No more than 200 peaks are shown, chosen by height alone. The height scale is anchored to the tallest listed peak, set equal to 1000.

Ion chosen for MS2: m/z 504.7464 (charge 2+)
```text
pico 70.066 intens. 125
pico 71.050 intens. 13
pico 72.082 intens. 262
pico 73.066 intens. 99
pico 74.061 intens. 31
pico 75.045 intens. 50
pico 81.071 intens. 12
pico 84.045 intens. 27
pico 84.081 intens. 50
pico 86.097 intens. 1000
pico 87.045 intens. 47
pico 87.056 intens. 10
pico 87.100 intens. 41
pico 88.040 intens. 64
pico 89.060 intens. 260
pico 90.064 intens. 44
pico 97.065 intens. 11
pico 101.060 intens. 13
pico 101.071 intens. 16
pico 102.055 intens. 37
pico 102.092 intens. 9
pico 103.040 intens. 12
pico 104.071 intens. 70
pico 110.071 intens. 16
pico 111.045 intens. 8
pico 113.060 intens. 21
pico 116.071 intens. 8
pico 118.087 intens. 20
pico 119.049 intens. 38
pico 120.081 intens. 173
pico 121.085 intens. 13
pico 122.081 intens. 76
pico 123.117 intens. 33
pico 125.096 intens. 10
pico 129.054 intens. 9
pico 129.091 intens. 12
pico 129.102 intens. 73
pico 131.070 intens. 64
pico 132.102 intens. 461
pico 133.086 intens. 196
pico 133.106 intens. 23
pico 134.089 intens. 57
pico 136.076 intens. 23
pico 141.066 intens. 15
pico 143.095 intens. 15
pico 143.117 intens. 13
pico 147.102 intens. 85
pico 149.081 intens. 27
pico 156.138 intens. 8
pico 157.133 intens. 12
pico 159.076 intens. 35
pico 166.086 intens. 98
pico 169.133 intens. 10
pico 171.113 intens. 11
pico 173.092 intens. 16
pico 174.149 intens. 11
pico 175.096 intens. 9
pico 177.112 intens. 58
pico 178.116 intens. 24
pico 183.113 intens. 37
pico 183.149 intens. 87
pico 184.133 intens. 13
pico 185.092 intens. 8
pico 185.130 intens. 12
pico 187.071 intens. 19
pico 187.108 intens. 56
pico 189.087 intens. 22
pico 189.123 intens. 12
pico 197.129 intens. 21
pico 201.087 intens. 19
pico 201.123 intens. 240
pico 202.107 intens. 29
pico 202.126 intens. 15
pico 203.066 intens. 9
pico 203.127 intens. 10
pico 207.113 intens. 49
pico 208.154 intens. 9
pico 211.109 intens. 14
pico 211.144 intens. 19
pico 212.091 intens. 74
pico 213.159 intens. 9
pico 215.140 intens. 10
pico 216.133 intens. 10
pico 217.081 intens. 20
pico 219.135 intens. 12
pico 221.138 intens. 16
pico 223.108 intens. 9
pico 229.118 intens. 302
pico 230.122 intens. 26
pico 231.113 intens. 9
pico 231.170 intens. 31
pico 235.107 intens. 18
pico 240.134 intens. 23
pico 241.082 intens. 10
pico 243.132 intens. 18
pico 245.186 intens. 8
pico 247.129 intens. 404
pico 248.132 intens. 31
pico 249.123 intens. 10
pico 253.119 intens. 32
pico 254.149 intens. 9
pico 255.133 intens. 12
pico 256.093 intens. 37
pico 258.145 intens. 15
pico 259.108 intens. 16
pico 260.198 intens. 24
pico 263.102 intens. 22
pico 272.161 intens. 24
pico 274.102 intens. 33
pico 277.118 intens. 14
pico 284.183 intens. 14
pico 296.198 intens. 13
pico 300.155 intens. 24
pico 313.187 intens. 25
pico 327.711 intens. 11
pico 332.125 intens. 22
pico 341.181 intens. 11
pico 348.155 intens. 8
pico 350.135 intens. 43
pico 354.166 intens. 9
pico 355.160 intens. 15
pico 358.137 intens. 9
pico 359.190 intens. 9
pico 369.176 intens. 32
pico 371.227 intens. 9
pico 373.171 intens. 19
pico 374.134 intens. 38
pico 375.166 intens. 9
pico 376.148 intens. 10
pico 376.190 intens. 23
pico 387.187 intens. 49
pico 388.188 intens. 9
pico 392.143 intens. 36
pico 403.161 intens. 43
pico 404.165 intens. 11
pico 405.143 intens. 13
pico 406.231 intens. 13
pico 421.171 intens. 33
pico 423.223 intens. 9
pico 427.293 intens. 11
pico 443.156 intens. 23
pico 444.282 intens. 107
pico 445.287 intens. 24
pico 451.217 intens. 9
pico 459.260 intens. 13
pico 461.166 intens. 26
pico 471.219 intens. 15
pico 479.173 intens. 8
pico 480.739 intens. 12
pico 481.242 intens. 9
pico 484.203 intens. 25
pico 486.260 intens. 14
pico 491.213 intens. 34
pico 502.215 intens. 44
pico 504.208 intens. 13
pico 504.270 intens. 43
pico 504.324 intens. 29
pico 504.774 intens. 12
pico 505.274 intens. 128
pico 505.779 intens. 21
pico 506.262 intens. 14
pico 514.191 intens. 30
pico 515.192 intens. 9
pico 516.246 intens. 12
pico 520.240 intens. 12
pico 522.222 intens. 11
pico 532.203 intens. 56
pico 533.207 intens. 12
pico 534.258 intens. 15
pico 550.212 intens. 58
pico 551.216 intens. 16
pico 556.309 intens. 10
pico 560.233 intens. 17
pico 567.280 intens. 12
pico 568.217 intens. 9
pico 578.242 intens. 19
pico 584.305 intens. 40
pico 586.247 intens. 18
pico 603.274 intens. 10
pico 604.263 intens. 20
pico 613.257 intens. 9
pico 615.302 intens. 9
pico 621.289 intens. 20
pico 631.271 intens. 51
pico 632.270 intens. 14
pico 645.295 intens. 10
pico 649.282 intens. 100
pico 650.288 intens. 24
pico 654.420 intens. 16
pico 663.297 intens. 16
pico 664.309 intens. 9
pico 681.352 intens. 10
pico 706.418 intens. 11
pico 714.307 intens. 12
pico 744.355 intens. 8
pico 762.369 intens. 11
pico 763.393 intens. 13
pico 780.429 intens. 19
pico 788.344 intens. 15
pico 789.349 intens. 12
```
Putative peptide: VEFDSAIDL
Probability correct: 0.99
Other possibilities: -
Precursor error: -2.9 ppm
Explained intensity: 49%
Backbone bonds with an ion: 7 of 8
From protein: Trifunctional purine biosynthetic protein adenosine-3 (GART, P22102)
Location: 872-880
Protein's organism: Homo sapiens
Measured neutral mass: 1007.478 Da
Peak identities:
72.082,V immonium
84.045,E-H2O immonium
86.097,L/I immonium
87.100,L/I immonium isotope
88.040,D immonium
102.055,E immonium
120.081,F immonium
121.085,F immonium isotope
132.102,y1
133.106,y1 isotope
141.066,int. SA-H2O
157.133,int. AI-CO
159.076,int. SA
185.130,int. AI
201.123,a2
202.126,a2 isotope
203.066,int. DS
211.109,b2-H2O
229.118,b2
230.122,b2 isotope
235.107,int. FD-CO
247.129,y2
248.132,y2 isotope
249.123,int. EF-CO
254.149,int. SAI-H2O
256.093,int. DSA-H2O
259.108,int. EF-H2O
263.102,int. FD
272.161,int. SAI
274.102,int. DSA
277.118,int. EF
300.155,int. AID
332.125,int. FDS-H2O
350.135,int. FDS
374.134,int. EFD-H2O
376.190,b3
387.187,int. DSAI
388.188,int. DSAI isotope
392.143,int. EFD
421.171,int. FDSA
491.213,b4
560.233,b5-H2O
578.242,b5
615.302,y6-H2O
621.289,a6
631.271,b6-H2O
632.270,b6-H2O isotope
649.282,b6
650.288,b6 isotope
744.355,b7-H2O
762.369,b7

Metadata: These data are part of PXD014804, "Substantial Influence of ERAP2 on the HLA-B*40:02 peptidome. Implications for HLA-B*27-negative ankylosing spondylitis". The sample material stems from Homo sapiens. Conditions of this sample: strain: HMy2.C1R transfected with HLA-B*40:02; material: B lymphoblastoid cells; extract: HLA class I-bound peptides (W6/32 immunoaffinity, acid elution). Protease: none. MS/MS on Q Exactive, fragmentation by HCD.